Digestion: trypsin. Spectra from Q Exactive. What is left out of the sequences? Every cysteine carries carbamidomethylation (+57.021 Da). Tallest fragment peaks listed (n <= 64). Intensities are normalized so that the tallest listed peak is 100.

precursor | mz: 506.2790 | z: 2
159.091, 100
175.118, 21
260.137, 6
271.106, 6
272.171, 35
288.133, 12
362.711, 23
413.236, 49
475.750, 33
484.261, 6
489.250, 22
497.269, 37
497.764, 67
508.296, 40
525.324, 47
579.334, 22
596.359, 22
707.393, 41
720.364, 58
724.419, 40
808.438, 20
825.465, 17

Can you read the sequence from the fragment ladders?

The precursor, m/z 506.2790 with charge state 2+, has neutral mass 1010.543 Da.

y ladder as read from the C-terminus, with water plus a proton (19.018) as the base:
y1 175.118: +156.100 = R
y2 272.171: +97.053 = P
y4 525.324: +253.153 = a gap that fits P + R (order open)
y5 596.359: +71.035 = A
y6 724.419: +128.060 = Q
y7 825.465: +101.046 = T
Step from the last y ion to MH+: 186.09 = W

Result: WTQA<253.153>PR, incomplete where a mass is shown.

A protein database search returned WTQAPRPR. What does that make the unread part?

253.153 Da is PR, whose residues add up to 253.154.
The whole peptide comes to 1010.541 Da, against 1010.543 measured.

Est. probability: 99%
Peak labels:
159.09 W immonium
175.12 y1
260.14 a2
272.17 y2
288.13 b2
362.71 y6++
413.24 y7++
497.27 p-H2O++
497.76 p-NH3++
508.30 y4-NH3
525.32 y4
579.33 y5-NH3
596.36 y5
707.39 y6-NH3
724.42 y6
808.44 y7-NH3
825.47 y7